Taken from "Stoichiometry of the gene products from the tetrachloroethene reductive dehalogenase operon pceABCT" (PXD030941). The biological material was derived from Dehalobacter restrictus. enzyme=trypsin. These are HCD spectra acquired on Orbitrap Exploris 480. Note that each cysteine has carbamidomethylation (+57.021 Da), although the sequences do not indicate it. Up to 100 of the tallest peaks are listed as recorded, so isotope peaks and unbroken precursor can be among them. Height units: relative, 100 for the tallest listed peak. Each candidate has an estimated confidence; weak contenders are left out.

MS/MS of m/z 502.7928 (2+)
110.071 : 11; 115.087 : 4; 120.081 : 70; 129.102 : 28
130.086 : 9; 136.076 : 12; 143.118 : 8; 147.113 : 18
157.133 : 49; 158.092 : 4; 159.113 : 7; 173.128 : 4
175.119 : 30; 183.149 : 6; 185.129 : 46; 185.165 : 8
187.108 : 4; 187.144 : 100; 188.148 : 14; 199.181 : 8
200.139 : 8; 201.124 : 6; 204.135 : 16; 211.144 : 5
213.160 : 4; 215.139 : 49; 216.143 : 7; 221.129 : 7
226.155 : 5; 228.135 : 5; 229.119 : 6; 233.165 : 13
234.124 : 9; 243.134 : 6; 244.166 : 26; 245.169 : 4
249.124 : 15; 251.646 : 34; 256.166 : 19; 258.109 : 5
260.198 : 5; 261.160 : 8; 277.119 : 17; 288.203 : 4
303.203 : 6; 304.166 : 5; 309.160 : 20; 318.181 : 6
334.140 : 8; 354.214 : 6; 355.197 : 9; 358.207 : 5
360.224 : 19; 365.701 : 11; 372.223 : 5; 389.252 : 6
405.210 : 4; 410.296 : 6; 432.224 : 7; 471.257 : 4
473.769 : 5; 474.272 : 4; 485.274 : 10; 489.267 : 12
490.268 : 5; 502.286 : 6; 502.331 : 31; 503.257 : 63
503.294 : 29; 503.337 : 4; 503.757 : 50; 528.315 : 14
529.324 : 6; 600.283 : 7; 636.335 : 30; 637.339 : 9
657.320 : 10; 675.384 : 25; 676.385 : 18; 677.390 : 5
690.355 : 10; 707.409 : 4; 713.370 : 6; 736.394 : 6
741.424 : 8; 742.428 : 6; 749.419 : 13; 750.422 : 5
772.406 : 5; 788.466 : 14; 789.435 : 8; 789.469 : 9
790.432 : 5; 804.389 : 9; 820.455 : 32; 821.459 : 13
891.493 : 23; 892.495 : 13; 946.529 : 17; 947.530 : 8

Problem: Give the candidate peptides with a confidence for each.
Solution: {"IAALFEGVGK": "99%"}

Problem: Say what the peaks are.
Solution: Imm-F at 120.081, y1-H2O at 129.102, y1-NH3 at 130.086, y1 at 147.113, a2 at 157.133, b2 at 185.129, y2-NH3 at 187.108, y2 at 204.135, b3 at 256.166, y3 at 303.203, int. FEG at 334.140, y4 at 360.224, y5-H2O at 471.257, y5 at 489.267, y5 iso1 at 490.268, y6 at 636.335, y6 iso1 at 637.339, y7 at 749.419, y7 iso1 at 750.422, y8 at 820.455, y8 iso1 at 821.459, y9 at 891.493, y9 iso1 at 892.495